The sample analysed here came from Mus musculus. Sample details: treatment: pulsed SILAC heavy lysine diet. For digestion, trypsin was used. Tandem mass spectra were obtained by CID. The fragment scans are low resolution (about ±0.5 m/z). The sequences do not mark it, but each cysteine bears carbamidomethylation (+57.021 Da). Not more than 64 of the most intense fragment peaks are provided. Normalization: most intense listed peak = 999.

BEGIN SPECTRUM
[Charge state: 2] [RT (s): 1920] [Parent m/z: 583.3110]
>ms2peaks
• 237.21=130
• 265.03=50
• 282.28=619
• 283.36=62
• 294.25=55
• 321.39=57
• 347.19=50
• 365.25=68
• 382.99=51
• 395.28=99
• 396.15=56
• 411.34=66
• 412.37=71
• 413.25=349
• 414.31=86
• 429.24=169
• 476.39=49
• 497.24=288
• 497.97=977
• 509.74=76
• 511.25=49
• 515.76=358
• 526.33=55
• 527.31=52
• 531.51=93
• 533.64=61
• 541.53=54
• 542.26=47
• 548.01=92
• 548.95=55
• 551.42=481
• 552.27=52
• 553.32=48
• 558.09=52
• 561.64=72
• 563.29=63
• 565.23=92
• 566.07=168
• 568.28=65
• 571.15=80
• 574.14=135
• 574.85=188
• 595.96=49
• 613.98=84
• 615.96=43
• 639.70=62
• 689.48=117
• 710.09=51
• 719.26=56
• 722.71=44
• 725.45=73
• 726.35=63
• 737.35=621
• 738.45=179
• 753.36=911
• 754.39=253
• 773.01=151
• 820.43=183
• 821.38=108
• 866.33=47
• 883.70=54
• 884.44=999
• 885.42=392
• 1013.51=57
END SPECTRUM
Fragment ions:
y6 753.36
y7 +M 884.44
b2 +FK(+6.02) 282.28
b3 +M 413.25
b8 1013.51
b2-NH3 265.03
b3-H2O 395.28
p-H2O++ 574.14
b3 13C 414.31
y6 13C 754.39
y7 13C 885.42
Call: FK(+6.02)MPEM(+15.99)NIK(+6.02) (medium, 70%) or FK(+6.02)MP(+15.99)EMNIK(+6.02) (very low, 20%) or FK(+6.02)M(+15.99)PEMNIK(+6.02) (very low, 10%)
Too few site-determining ions to place the modification firmly.
From protein: AHNAK nucleoprotein (Ahnak, E9Q616)